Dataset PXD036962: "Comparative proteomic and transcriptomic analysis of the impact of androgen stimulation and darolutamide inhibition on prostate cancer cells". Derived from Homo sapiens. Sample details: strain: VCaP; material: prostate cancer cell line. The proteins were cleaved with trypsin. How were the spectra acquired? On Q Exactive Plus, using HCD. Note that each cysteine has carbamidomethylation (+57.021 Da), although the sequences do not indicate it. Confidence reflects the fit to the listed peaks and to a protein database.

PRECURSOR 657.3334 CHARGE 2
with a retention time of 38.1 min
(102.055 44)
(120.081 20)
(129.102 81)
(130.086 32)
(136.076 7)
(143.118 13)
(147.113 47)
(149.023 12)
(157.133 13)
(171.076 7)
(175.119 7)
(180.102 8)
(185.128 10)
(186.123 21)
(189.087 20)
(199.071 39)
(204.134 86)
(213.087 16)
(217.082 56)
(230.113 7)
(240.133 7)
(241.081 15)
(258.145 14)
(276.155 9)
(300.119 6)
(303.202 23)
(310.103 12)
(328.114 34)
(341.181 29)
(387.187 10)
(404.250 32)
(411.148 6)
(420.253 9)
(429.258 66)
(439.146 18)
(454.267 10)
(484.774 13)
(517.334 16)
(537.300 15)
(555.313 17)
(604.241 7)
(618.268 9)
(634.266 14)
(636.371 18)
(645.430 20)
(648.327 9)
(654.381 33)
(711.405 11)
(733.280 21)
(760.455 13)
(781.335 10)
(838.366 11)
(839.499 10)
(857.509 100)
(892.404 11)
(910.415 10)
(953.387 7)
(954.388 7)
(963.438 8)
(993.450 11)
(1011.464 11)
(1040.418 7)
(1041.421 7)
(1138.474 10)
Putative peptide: (-17.03)-QESEPDKLTVGK
Match confidence: very strong, 99%
Molecular formula: C56H92N14O22; Monoisotopic mass: 1312.6511 Da; Precursor error: +0.9 ppm; Explained intensity: 78%; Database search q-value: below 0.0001; Neutral mass: 1312.652 Da
Interpreted peaks:
| m/z | ion |
|---|---|
| 857.509 | y8 |
| 204.134 | y2 |
| 129.102 | y1-18 |
| 429.258 | y8(2+) |
| 217.082 | int. ES |
| 147.113 | y1 |
| 102.055 | immonium E |
| 199.071 | int. ES-18 |
| 328.114 | b3 |
| 654.381 | int. PDKLTV |
| 130.086 | y1-17 |
| 404.250 | y4 |
| 341.181 | int. PDK |
| 303.202 | y3 |
| 186.123 | y2-18 |
| 189.087 | int. ES-28 |
| 645.430 | y6 |
| 439.146 | b4-18 |
| 555.313 | int. PDKLT |
| 213.087 | a2 |
| 517.334 | y5 |
| 537.300 | y10(2+) |
| 241.081 | b2 |
| 258.145 | int. TVG |
| 484.774 | y9-18(2+) |
| 760.455 | y7 |
| 310.103 | b3-18 |
| 892.404 | b8-18 |
| 993.450 | b9-18 |
| 1011.464 | b9 |
| 910.415 | b8 |
| 454.267 | int. PDKL |
| 839.499 | y8-18 |
| 648.327 | precursor-18(2+) |
| 420.253 | y8-18(2+) |
| 240.133 | int. TVG-18 |
| 300.119 | a3 |
Likely interfering peptide: KNDMDEPPSGDFGGDEEK [z=3] - y2 276.155, b5 604.241, y6 634.266, b6 733.280, y7 781.335, y9 953.387, y10 1040.418